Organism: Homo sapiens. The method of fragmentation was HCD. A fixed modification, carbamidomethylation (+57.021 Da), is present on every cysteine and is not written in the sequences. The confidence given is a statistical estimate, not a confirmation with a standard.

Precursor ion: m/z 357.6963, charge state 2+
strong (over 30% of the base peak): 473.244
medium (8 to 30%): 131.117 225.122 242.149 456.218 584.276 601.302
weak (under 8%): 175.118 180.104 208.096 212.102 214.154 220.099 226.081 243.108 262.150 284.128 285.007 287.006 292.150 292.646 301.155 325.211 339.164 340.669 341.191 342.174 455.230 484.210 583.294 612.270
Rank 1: LQNPSR (prob. 0.95)
PTMs: none
Bond coverage: 4 of 5
Neutral mass: 713.378 Da
Stretches of unproven order: N3-P4
Assigned peaks: 175.118 [y1], 212.102 [NP internal], 214.154 [a2], 225.122 [b2-NH3], 242.149 [b2], 243.108 [QN internal], 262.150 [y2], 292.150 [y5-H2O²⁺], 301.155 [y5²⁺], 339.164 [b3-NH3], 341.191 [y3-H2O], 342.174 [y3-NH3], 455.230 [y4-H2O], 456.218 [y4-NH3], 473.244 [y4], 583.294 [y5-H2O], 584.276 [y5-NH3], 601.302 [y5]